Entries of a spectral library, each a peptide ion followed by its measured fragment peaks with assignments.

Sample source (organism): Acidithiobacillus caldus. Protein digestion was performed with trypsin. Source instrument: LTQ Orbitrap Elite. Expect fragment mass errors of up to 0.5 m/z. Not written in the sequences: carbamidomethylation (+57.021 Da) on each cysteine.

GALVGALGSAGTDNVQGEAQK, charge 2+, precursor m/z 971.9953
346.20   14% [y3]
349.20   7%
367.23   7%
532.31   23% [y5]
553.27   6%
564.40   10% [b7-H2O]
582.41   23% [b7]
604.42   13%
605.46   7%
624.31   18%
639.45   10% [b8]
643.36   7% [y6-NH3]
650.32   10%
660.41   22% [y6]
666.36   8%
695.30   27%
708.48   16% [b9-H2O]
710.35   6%
726.51   7% [b9]
755.36   8%
779.54   26% [b10-H2O]
780.56   7% [b10-H2O 13C]
797.48   13% [b10]
798.44   11%
802.43   10%
826.26   15%
851.51   11% [y18²⁺]
851.95   10%
854.55   7% [b11]
859.20   18%
873.51   15% [y8]
929.50   13%
937.38   8%
954.16   15%
954.59   24%
955.05   17%
955.58   18% [b12]
963.08   25% [prec-H2O²⁺]
963.48   11%
988.51   11% [y9]
1089.57   18% [y10]
1128.70   11%
1146.63   100% [y11]
1147.64   41% [y11 13C]
1217.67   31% [y12]
1218.65   12% [y12 13C]
1265.68   14% [b15-H2O]
1266.74   6%
1283.67   13% [b15]
1304.67   22% [y13]
1305.68   11% [y13 13C]
1343.66   16% [y14-H2O]
1344.69   10%
1361.71   52% [y14]
1362.70   37% [y14 13C]
1393.76   6% [b16-H2O]
1394.90   7% [b16-NH3]
1411.71   22% [b16]
1412.86   8% [b16 13C]
1457.91   6%
1474.75   9% [y15]
1597.90   19% [b18]
1603.80   6%
1796.85   6% [b20]
Confidence: 0.99